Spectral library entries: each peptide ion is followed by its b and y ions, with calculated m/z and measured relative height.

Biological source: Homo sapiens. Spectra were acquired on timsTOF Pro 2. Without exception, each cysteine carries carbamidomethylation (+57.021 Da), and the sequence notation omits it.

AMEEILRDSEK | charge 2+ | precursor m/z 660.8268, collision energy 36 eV
{332.127, 100%} b3
{461.170, 65%} b4
{478.214, 53%} y4
{574.254, 56%} b5
{634.315, 34%} y5
{747.400, 61%} y6
{860.484, 7%} y7
{958.466, 30%} b8
{989.526, 33%} y8
{1045.498, 27%} b9
{1118.569, 31%} y9
{1174.541, 54%} b10

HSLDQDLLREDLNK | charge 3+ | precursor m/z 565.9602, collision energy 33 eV
{374.240, 56%} y3
{453.209, 30%} b4
{618.309, 37%} y5
{661.820, 67%} b11++
{696.295, 85%} b6
{718.362, 54%} b12++
{736.391, 100%} y12++
{775.384, 68%} b13++
{922.463, 21%} b8
{1115.605, 59%} y9
{1358.691, 43%} y11

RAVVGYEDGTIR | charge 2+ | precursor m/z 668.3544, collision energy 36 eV
{288.203, 84%} y2
{327.214, 100%} b3
{426.282, 71%} b4
{446.272, 66%} y4
{561.299, 64%} y5
{890.437, 86%} b8
{1048.506, 79%} b10
{1108.563, 70%} y10
{1161.590, 59%} b11
{1179.600, 96%} y11

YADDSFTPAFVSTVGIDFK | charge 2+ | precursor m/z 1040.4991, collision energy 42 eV
{552.194, 54%} b5
{699.262, 100%} b6
{800.310, 89%} b7
{866.462, 47%} y8
{1112.599, 32%} y10
{1280.688, 75%} y12

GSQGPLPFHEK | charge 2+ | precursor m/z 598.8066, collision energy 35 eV
{273.119, 27%} b3
{276.155, 36%} y2
{330.141, 44%} b4
{413.214, 26%} y3
{560.283, 24%} y4
{657.336, 100%} y5
{770.420, 45%} y6
{867.472, 32%} y7
{924.494, 67%} y8

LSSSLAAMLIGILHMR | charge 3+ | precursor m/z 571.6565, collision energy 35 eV
{288.155, 76%} b3
{443.218, 27%} y3
{556.302, 32%} y4
{669.386, 20%} y5
{726.408, 100%} y6
{839.492, 62%} y7
{952.576, 14%} y8
{1083.617, 39%} y9
{1154.654, 14%} y10
{1157.660, 33%} b12
{1225.691, 35%} y11

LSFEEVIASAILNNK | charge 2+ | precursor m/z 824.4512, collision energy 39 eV
{201.123, 69%} b2
{348.192, 100%} b3
{705.345, 53%} b6
{830.473, 15%} y8
{889.467, 28%} b8
{943.557, 71%} y9
{1042.625, 52%} y10
{1300.711, 31%} y12

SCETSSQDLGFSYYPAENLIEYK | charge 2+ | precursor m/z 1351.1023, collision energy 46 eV
{478.160, 100%} b4
{652.224, 43%} b6
{895.310, 46%} b8
{1008.394, 8%} b9
{1076.562, 38%} y9
{1212.484, 35%} b11
{1239.626, 55%} y10
{1402.689, 38%} y11

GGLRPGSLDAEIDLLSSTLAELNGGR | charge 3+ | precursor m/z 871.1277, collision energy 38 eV
{289.162, 91%} y3
{384.235, 22%} b4
{403.205, 23%} y4
{427.230, 87%} b9++
{516.289, 60%} y5
{527.270, 82%} b11++
{583.812, 60%} b12++
{641.325, 85%} b13++
{645.331, 85%} y6
{697.867, 81%} b14++
{716.369, 53%} y7
{738.426, 47%} b8
{754.409, 100%} b15++
{797.925, 53%} b16++
{829.453, 32%} y8
{853.453, 41%} b9
{924.490, 11%} b10
{930.500, 54%} y9
{1017.532, 33%} y10
{1053.532, 45%} b11
{1104.564, 60%} y11
{1166.616, 24%} b12
{1190.621, 75%} b24++
{1192.624, 48%} y23++
{1217.648, 48%} y12
{1281.643, 18%} b13
{1330.733, 32%} y13

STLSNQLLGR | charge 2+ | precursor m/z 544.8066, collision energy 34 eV
{345.224, 22%} y3
{458.309, 37%} y4
{586.367, 36%} y5
{700.410, 41%} y6
{787.442, 100%} y7
{900.526, 28%} y8

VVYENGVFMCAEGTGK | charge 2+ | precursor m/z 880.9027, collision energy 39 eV
{305.182, 54%} y3
{362.203, 44%} y4
{362.207, 58%} b3
{491.246, 84%} y5
{491.250, 71%} b4
{562.283, 83%} y6
{605.293, 62%} b5
{662.314, 30%} b6
{722.314, 56%} y7
{761.383, 56%} b7
{853.354, 100%} y8
{908.451, 46%} b8
{1000.423, 23%} y9
{1099.491, 8%} y10
{1156.513, 46%} y11
{1270.555, 59%} y12
{1270.559, 47%} b11
{1399.598, 32%} y13
{1399.602, 40%} b12
{1562.661, 65%} y14

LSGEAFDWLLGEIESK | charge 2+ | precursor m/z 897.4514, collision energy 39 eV
{234.145, 32%} y2
{363.187, 35%} y3
{387.187, 44%} b4
{458.225, 31%} b5
{476.271, 100%} y4
{605.293, 15%} b6
{605.314, 26%} y5
{662.336, 51%} y6
{720.320, 69%} b7
{775.420, 48%} y7
{888.504, 29%} y8
{906.399, 10%} b8
{1019.483, 38%} b9
{1074.583, 31%} y9
{1132.567, 19%} b10
{1189.589, 23%} b11
{1189.610, 33%} y10
{1336.678, 20%} y11
{1407.715, 23%} y12
{1431.715, 21%} b13
{1593.780, 12%} y14
{1680.812, 11%} y15

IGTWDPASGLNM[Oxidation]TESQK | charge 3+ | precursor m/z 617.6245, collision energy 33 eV
{275.171, 45%} y2
{362.203, 72%} y3
{573.267, 100%} b5
{853.372, 69%} y7
{869.391, 83%} y16++
{1023.478, 56%} y9
{1579.706, 20%} y14

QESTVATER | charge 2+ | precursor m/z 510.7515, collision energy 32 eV
{405.209, 27%} y3
{446.188, 39%} b4
{476.246, 100%} y4
{575.315, 38%} y5
{676.362, 27%} y6
{763.394, 93%} y7
{892.437, 10%} y8